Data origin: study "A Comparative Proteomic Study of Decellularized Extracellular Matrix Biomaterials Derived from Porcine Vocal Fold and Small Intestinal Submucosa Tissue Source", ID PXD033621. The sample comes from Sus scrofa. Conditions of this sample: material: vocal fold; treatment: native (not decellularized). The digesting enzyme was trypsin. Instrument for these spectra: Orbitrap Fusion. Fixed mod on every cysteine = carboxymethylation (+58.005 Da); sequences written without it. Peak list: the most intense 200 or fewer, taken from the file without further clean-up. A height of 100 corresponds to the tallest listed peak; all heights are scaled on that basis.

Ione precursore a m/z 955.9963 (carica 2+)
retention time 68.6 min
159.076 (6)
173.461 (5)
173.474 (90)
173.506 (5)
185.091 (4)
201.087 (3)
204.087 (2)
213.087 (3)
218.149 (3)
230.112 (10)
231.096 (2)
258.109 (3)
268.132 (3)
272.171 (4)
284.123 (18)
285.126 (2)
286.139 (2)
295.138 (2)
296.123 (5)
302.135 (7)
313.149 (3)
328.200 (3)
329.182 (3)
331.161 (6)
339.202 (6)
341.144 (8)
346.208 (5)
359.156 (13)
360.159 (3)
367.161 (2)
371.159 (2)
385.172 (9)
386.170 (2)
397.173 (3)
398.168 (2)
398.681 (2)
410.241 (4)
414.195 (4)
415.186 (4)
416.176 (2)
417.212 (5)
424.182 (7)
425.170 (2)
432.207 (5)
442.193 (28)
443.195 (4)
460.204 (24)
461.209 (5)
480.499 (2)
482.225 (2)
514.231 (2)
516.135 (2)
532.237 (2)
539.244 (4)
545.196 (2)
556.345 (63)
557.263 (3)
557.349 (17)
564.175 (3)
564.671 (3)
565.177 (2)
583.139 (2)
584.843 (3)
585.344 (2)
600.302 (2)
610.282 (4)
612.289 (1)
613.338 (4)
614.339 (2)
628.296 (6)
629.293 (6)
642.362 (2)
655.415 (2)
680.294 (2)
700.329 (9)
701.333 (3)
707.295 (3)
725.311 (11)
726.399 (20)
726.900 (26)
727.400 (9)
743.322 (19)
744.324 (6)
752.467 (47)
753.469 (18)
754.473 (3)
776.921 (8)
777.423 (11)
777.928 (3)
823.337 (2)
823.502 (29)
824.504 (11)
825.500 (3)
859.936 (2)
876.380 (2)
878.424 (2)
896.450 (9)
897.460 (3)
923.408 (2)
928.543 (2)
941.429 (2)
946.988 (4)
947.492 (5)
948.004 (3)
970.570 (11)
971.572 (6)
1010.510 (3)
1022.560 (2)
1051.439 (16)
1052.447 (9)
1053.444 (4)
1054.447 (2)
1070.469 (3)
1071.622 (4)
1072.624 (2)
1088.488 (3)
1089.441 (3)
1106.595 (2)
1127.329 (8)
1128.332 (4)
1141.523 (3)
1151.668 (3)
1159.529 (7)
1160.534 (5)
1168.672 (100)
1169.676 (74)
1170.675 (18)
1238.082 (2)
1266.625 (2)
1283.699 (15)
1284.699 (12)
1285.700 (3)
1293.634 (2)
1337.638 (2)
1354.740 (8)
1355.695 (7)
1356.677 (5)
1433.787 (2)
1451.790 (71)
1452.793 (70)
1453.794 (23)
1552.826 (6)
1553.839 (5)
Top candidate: TGAETPADPTFAPVPIQAK (prob. 0.99)
Neutral mass: 1909.978 Da
Residues the ladder does not order: T1-G2, P15-I16, A18-K19
Labelled peaks: 159.076: b2, 185.091: int DP-28, 201.087: int AE, 213.087: int DP, 218.149: y2, 230.112: b3, 231.096: int ET, 258.109: int GAE, 284.123: int PAD, 285.126: int PAD 13C, 302.135: int AET, 328.200: y3-18, 329.182: y3-17, 331.161: a4, 339.202: int PIQ, 341.144: b4-18, 346.208: y3, 359.156: b4, 360.159: b4 13C, 385.172: int TPAD, 410.241: int PIQA, 417.212: int PTFA, 432.207: a5, 442.193: b5-18, 443.195: b5-18 13C, 460.204: b5, 461.209: b5 13C, 482.225: int PADPT, 539.244: b6-18, 556.345: y5, 557.263: b6, 557.349: y5 13C, 584.843: y11(2+), 585.344: y11(2+) 13C, 600.302: a7, 610.282: b7-18, 613.338: int PTFAPV, 614.339: int PTFAPV 13C, 628.296: b7, 629.293: int PADPTF, 655.415: y6, 725.311: b8-18, 726.399: y14(2+), 726.900: y14(2+) 13C, 727.400: y14(2+) 13C2, 743.322: b8, 744.324: b8 13C, 752.467: y7, 753.469: y7 13C, 754.473: y7 13C2, 776.921: y15(2+), 777.423: y15(2+) 13C, 777.928: y15(2+) 13C2, 823.502: y8, 824.504: y8 13C, 825.500: y8 13C2, 923.408: b10-18, 941.429: b10, 946.988: parent-18(2+), 947.492: parent-17(2+), 970.570: y9, 971.572: y9 13C, 1070.469: b11-18, 1071.622: y10, 1072.624: y10 13C, 1088.488: b11, 1141.523: b12-18, 1159.529: b12, 1160.534: b12 13C, 1168.672: y11, 1169.676: y11 13C, 1170.675: y11 13C2, 1283.699: y12, 1284.699: y12 13C, 1285.700: y12 13C2, 1337.638: b14-18, 1354.740: y13, 1433.787: y14-18, 1451.790: y14, 1452.793: y14 13C, 1453.794: y14 13C2, 1552.826: y15, 1553.839: y15 13C